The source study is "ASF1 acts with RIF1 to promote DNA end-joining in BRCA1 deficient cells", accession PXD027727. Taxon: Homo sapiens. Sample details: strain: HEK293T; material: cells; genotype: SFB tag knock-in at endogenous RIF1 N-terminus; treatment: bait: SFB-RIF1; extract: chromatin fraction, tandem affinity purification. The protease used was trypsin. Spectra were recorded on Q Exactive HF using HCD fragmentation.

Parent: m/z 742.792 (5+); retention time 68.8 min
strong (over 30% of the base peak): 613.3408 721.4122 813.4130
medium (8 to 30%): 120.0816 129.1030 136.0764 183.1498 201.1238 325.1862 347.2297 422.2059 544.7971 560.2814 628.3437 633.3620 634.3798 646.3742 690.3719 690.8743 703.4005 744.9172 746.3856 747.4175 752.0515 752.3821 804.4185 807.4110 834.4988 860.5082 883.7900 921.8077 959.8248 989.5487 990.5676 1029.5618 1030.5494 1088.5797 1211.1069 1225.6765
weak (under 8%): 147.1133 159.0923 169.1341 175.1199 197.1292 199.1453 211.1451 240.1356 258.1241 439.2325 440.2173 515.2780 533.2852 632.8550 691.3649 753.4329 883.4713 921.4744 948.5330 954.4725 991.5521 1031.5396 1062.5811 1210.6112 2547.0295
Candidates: {"RQTFITLEKFDGSENRPFSPSPLNNISSTVTVK": "99%"}
Mods: none; Formula: C164H261N45O53; Theoretical neutral mass: 3708.9111 Da; Backbone bonds with an ion: 17 of 32; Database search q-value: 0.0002; From protein: Telomere-associated protein RIF1 (RIF1, Q5UIP0); Species: Homo sapiens; Neutral mass: 3708.924 Da; Residues the ladder does not order: R1-F4, K9-F10, G12-E14, N15-S19, P20-S21, P22-L23, S28-V30, T31-V32
Interpreted peaks: imm F 120.0816 | y(1)-H2O 129.1030 | y(1) 147.1133 | internal-PL-CO 183.1498 | internal-IS 201.1238 | internal-PL 211.1451 | internal-PLN 325.1862 | y(3) 347.2297 | internal-PLNN 439.2325 | b(4)-H2O 515.2780 | b(4) 533.2852 | y(12)-NH3++ 628.3437 | b(10)++ 632.8550 | b(10)++ isotope 633.3620 | y(6) 634.3798 | b(5) 646.3742 | b(11)++ 690.3719 | b(11)++ isotope 690.8743 | y(7)-H2O 703.4005 | y(7) 721.4122 | b(6) 747.4175 | b(19)+++ 752.0515 | b(19)+++ isotope 752.3821 | b(21)+++ 813.4130 | y(8) 834.4988 | b(7) 860.5082 | b(23)+++ 883.4713 | b(24)+++ 921.4744 | b(24)+++ isotope 921.8077 | y(9) 948.5330 | b(8) 989.5487 | y(19)++ 1029.5618 | y(10) 1062.5811 | b(21)-H2O++ 1210.6112 | b(21)-NH3++ 1211.1069